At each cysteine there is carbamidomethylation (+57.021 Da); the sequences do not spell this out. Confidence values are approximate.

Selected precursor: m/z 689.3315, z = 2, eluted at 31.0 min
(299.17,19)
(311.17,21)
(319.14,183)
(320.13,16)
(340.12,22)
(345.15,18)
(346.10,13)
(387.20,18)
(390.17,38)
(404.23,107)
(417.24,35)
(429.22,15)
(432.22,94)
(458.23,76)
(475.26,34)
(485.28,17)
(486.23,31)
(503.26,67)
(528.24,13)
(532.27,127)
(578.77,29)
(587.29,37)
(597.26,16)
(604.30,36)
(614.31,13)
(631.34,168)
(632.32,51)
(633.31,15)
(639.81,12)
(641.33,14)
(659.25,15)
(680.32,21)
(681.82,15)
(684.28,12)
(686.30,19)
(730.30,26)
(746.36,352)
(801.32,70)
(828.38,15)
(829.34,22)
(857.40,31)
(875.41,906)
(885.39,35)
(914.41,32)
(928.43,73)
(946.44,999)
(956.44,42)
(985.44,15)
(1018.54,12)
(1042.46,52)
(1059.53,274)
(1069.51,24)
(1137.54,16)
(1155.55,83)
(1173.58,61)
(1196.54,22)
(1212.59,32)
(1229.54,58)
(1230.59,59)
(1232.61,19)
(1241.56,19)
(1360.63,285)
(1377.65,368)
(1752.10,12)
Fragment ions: 417.24: y3; 532.27: y4; 631.34: y5; 746.36: y6; 875.41: y7; 946.44: y8; 1059.53: y9; 1173.58: y10; 587.29: y10(2+); 1230.59: y11; 319.14: b3; 432.22: b4; 503.26: b5; 614.31: y5-NH3; 857.40: y7-H2O; 928.43: y8-H2O; 1155.55: y10-H2O; 578.77: y10-NH3(2+); 1212.59: y11-H2O; 486.23: b5-NH3; 730.30: b7-NH3; 828.38: b8-H2O; 404.23: a4; 475.26: a5; 680.32: prec-H2O(2+)
Best candidate: FGNLAEDVDELR (very strong)
PTMs: none
Chemical formula: C59H92N16O22
Precursor mass error: -6.4 ppm
Matched intensity: 71%
Backbone bonds with an ion: 9 of 11
Species: Periconia digitata
Precursor neutral mass: 1376.648 Da
Termini: one end was not made by the enzyme
Order not fixed by the main ion series: E10-R12

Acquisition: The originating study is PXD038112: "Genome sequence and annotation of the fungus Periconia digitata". Sample from Periconia digitata. Recorded for this sample: strain: Y3 (CNCM I-4278); material: mycelium. The digest was prepared with trypsin. What were the spectra measured on? timsTOF Pro.